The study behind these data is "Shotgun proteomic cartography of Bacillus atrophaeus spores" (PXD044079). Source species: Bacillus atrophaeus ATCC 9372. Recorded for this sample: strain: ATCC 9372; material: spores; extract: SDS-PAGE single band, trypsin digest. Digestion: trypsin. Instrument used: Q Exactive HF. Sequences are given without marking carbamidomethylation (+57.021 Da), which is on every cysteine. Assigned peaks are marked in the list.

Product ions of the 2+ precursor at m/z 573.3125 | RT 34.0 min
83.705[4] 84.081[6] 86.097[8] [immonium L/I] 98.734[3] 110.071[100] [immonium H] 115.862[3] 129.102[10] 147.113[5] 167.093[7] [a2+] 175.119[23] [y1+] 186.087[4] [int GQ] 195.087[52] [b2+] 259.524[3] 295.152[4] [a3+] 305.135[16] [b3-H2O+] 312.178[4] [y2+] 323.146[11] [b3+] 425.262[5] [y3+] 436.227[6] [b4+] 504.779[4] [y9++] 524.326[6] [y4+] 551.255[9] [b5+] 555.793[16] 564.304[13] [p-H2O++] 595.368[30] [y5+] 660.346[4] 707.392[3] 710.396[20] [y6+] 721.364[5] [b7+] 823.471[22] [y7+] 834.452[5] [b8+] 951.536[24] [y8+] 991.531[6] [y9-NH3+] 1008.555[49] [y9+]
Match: HGQLDAVIHR (99%)
Elemental formula: C49H80N18O14
Calculated monoisotopic mass: 1144.6101 Da
Precursor error: +0.3 ppm
Backbone bonds with an ion: 9 of 9
Protein: Acetyl-coenzyme A carboxylase carboxyl transferase subunit beta (accD, A0ABM5LZR9)
Protein positions: 256-265
Organism: Bacillus atrophaeus
Precursor neutral mass: 1144.610 Da
Stretches of unproven order: none